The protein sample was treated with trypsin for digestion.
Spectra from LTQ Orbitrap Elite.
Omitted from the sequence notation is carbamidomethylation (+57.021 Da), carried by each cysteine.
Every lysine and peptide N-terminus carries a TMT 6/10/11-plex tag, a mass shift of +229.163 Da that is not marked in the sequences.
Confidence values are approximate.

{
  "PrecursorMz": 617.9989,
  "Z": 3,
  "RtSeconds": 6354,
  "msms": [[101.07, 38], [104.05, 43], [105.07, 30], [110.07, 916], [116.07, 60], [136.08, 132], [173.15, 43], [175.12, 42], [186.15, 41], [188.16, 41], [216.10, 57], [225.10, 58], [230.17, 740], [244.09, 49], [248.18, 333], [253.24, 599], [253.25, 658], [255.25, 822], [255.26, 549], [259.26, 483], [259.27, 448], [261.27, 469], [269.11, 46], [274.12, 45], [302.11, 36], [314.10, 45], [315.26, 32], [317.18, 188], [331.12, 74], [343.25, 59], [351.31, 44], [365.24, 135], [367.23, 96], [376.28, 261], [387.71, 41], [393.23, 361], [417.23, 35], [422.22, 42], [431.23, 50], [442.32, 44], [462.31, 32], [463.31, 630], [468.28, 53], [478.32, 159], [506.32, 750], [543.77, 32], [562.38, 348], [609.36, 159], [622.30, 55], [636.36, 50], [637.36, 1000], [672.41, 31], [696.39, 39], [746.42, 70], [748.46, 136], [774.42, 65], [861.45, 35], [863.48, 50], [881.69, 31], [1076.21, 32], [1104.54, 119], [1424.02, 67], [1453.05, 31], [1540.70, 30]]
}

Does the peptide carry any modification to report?
No, there is none to report.

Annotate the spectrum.
b3 637.36; imm(H) 110.07; b2 506.32; intact tag 230.17; y2 463.31; b1 393.23; y3 562.38; y1 376.28; a2 478.32; a3 609.36; y4 748.46; a1 365.24; imm(Y) 136.08; b7 1104.54; SQD internal 331.12; a4 746.42; b4 774.42; HS internal 225.10; SQ internal 216.10; y5 863.48; b5++ 431.23; QD internal 244.09; MH internal 269.11; DW-CO internal 274.12; imm(M) 104.05; b5-H2O++ 422.22; b4++ 387.71; imm(Q) 101.07; DW internal 302.11; b5 861.45; b7-H2O++ 543.77

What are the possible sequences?
YIMHSQDWVSK (confident, 99%)

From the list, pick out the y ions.
y1, y2, y3, y4 and y5.

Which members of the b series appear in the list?
b1, b2, b3, b4, b5 and b7.

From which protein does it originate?
Large subunit ribosomal protein L37 (MGAL_10B032415, A0A8B6EMQ0), residues 138 to 148.